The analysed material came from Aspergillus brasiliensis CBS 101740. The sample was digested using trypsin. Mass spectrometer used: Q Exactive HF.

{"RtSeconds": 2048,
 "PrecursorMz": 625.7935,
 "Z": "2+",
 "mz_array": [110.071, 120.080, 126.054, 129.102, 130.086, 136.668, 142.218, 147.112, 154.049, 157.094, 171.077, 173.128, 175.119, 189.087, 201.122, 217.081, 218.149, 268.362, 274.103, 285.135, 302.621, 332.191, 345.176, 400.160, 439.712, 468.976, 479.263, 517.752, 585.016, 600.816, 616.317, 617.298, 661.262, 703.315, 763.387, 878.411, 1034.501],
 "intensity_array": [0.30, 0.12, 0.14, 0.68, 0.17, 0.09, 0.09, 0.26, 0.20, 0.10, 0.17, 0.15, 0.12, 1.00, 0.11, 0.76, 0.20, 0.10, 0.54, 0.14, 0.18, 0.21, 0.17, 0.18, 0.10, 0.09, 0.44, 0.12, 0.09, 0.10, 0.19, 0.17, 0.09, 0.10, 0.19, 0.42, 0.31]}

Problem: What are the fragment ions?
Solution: [(147.112, "y1"), (218.149, "y2"), (332.191, "y3"), (479.263, "y4"), (616.317, "y5"), (763.387, "y6"), (878.411, "y7"), (439.712, "y7++"), (1034.501, "y9"), (517.752, "y9++"), (217.081, "b2"), (274.103, "b3"), (129.102, "y1-H2O"), (130.086, "y1-NH3"), (201.122, "y2-NH3"), (189.087, "a2"), (285.135, "internal-FH"), (400.160, "internal-DFH"), (110.071, "immonium H"), (120.080, "immonium F")]

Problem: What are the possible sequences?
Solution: SEGVDFHFNAK (confident)

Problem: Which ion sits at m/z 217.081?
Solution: The m/z 217.081 peak is b2, meaning the first 2 residues (SE), charge 1+.

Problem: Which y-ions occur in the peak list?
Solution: y1, y2, y3, y4, y5, y6, y7 and y9.